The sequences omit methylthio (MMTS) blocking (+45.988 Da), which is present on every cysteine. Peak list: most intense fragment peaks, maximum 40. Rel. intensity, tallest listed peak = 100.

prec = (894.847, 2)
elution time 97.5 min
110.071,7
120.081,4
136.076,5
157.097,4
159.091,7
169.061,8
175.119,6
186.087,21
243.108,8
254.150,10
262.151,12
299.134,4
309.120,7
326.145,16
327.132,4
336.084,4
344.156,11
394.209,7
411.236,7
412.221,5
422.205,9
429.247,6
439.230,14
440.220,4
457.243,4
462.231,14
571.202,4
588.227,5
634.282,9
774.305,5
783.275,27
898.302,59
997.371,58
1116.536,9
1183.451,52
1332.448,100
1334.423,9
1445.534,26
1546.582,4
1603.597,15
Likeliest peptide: GQGTICWVDCGDAESR
Conf.: 99%
Lower-ranked matches: none
Modified residues: only the fixed ones | Molecular formula: C70H109N21O26S4 | Theoretical neutral mass: 1787.6735 Da | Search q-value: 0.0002 | From protein: Protein disulfide-isomerase A5 (Pdia5, Q5I0H9) | Observed mass: 1787.679 Da | Order not shown by the fragments: G1-Q2, G11-D12, A13-E14
Fragment assignments: 175.119 -> y1 | 262.151 -> y2 | 462.231 -> y4 | 634.282 -> y6 | 783.275 -> y7 | 898.302 -> y8 | 997.371 -> y9 | 1183.451 -> y10 | 1332.448 -> y11 | 1445.534 -> y12 | 1546.582 -> y13 | 1603.597 -> y14 | 186.087 -> b2 | 243.108 -> b3 | 344.156 -> b4 | 457.243 -> b5 | 169.061 -> b2-NH3 | 326.145 -> b4-H2O | 327.132 -> b4-NH3 | 439.230 -> b5-H2O | 588.227 -> b6-H2O | 774.305 -> b7-H2O | 429.247 -> a5 | 336.084 -> CW internal | 159.091 -> imm(W)

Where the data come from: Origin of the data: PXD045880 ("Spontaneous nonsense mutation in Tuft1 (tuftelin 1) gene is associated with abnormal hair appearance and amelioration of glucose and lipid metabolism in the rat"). The sample was obtained from Rattus norvegicus. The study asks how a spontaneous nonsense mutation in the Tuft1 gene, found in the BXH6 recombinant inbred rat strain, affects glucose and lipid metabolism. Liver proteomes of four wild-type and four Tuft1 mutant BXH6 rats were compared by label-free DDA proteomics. The sample: strain: BXH6 recombinant inbred; material: liver; genotype: Tuft1 nonsense mutant. enzyme=trypsin. These are HCD spectra acquired on Orbitrap Exploris 480.